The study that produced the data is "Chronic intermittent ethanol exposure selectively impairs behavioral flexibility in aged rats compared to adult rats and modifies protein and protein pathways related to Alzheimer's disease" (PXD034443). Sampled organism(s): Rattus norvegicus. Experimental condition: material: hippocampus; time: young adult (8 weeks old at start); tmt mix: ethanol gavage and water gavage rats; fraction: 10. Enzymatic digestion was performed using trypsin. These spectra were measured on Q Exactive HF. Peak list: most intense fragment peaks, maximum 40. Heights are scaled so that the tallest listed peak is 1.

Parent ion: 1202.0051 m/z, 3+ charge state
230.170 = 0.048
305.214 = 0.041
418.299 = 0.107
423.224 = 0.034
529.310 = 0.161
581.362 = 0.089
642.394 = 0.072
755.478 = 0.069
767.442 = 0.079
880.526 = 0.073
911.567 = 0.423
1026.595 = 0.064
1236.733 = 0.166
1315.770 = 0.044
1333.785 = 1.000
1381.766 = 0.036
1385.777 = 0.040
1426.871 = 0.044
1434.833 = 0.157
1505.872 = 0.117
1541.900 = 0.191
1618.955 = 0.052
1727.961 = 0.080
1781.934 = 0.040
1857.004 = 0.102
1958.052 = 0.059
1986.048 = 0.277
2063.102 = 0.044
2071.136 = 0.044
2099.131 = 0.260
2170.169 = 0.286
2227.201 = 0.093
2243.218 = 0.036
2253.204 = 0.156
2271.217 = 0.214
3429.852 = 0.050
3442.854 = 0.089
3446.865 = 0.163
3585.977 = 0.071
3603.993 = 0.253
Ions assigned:
529.31	y5
642.39	y6
755.48	y7
911.57	y9
1026.60	y10
1236.73	y12
1333.79	y13
1434.83	y14
1505.87	y15
1618.96	y16
2063.10	y20
418.30	b1
581.36	b2
767.44	b3
880.53	b4
1426.87	b6
1541.90	b7
1727.96	b9
1857.00	b10
1986.05	b11
2099.13	b12
2170.17	b13
2271.22	b14
1315.77	y13-H2O
2253.20	b14-H2O
1958.05	a11
2071.14	a12
2243.22	a14
3603.99	precursor
423.22	PPLD internal
305.21	tag ion
Proposed peptide: (+304.21)-LYWINK(+304.21)DGEEELATPPLDGVILPGVTR
Match confidence: 0.99
Modified residues: a TMTpro tag on the N-terminus and a TMTpro tag on K6; Matched intensity: 88%; Bonds covered: 18 of 26; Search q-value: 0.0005; Peptide ends: one end was not made by the enzyme; Order not shown by the fragments: N5-K6, G8-E9, P16-L17, G19-V20, P23-R27